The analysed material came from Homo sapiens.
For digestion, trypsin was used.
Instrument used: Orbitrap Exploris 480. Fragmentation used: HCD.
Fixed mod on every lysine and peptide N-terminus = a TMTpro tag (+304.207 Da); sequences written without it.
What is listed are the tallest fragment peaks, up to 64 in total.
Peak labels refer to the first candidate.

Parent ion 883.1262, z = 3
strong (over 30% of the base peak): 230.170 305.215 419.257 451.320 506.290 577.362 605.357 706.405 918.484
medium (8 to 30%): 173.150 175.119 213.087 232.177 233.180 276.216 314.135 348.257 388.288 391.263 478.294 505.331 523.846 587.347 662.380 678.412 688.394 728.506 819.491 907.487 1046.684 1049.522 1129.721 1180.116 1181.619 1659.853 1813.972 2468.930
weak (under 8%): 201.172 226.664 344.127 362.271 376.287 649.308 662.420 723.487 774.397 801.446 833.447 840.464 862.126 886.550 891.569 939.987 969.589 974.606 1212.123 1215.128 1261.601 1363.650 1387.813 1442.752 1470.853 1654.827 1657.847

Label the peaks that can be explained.
451.320  y1
1046.684  y3
523.846  y3++
419.257  b1
506.290  b2
605.357  b3
706.405  b4
918.484  b6
1049.522  b7
1129.721  y4-CH4SO
1387.813  y6-CH4SO
587.347  b3-H2O
688.394  b4-H2O
1261.601  b9-CH4SO
391.263  a1
478.294  a2
577.362  a3
678.412  a4
213.087  internal-PD
314.135  internal-TPD
344.127  internal-PDM
305.215  tag ion

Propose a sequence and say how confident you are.
NSVTPDMM[Oxidation]EEM[Oxidation]YKK, 95%

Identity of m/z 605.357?
What appears at m/z 605.357 is b3, namely the first 3 residues (NSV), charge 1+.